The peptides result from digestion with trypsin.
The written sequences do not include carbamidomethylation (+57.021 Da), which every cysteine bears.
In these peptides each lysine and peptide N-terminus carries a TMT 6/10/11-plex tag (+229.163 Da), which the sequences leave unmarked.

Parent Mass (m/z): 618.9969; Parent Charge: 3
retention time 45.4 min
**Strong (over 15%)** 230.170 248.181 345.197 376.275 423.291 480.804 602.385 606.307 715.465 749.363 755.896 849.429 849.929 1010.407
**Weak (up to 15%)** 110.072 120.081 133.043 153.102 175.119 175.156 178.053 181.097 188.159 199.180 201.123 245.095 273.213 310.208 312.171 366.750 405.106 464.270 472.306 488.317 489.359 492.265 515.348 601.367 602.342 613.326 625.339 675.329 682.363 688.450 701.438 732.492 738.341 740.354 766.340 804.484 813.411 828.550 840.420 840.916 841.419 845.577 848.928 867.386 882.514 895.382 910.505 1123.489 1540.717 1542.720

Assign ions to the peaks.
ion	m/z
y1	376.275
y3 2+	310.208
y4	732.492
y4 2+	366.750
y5	845.577
y5 2+	423.291
y6 2+	480.804
y8 2+	625.339
y9 2+	682.363
y10 2+	755.896
b1	345.197
b2	492.265
b3	606.307
b4	766.340
b5	895.382
b6	1010.407
b7	1123.489
b10 2+	740.354
y2-NH3	515.348
y3-NH3	602.385
y4-NH3	715.465
y5-NH3	828.550
a2	464.270
a4	738.341
a5	867.386
precursor-NH3 3+	613.326
int. IS	201.123
int. CED	405.106
imm. F	120.081
imm. C(cam)	133.043
intact tag	230.170

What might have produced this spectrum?
DFNCEDIISRK (confidence 0.99)

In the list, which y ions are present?
y1, y3, y4, y5, y6, y8, y9 and y10.

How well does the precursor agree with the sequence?
Taking 618.9977 as the calculated m/z, the error equals -1.2 ppm.

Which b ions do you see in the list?
b1, b2, b3, b4, b5, b6, b7 and b10.

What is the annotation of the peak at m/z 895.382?
Identity of m/z 895.382: b5 - the first 5 residues (DFNCE), charge 1+.